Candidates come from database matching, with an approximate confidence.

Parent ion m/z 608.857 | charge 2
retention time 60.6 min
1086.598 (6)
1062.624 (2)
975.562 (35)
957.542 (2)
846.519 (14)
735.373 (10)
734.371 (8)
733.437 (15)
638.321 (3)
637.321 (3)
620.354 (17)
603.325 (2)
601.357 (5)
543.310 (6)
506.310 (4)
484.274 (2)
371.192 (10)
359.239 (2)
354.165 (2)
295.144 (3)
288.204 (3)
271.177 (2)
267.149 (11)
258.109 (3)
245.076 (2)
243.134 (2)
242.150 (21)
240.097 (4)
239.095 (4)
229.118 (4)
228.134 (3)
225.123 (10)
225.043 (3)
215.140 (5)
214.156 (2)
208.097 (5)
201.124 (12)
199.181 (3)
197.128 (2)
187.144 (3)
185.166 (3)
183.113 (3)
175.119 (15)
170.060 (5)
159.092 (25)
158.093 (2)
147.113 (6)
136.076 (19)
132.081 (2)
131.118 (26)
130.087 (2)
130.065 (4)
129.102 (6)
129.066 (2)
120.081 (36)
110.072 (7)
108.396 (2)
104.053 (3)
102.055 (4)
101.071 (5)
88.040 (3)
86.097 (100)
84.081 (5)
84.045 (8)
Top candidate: LQELINFALR (confident)
Precursor neutral mass: 1215.699 Da
Order not fixed by the main ion series: L1-Q2
Annotated peaks: imm(E-H2O) at 84.045, imm(L/I) at 86.097, imm(Q) at 101.071, imm(E) at 102.055, imm(F) at 120.081, y1-NH3+ at 158.093, y1+ at 175.119, a2+ at 214.156, int(EL-CO) at 215.140, b2-NH3+ at 225.123, int(IN) at 228.134, int(QE-H2O) at 240.097, b2+ at 242.150, int(EL) at 243.134, int(QE) at 258.109, y2-NH3+ at 271.177, y2+ at 288.204, b3-NH3+ at 354.165, y3+ at 359.239, b3+ at 371.192, b4+ at 484.274, y4+ at 506.310, y9-H2O++ at 543.310, y5-NH3+ at 603.325, y5+ at 620.354, y6+ at 733.437, y7+ at 846.519, y8-H2O+ at 957.542, y8+ at 975.562, y9-NH3+ at 1086.598

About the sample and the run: The peptides come from proteins digested with trypsin. These are HCD spectra.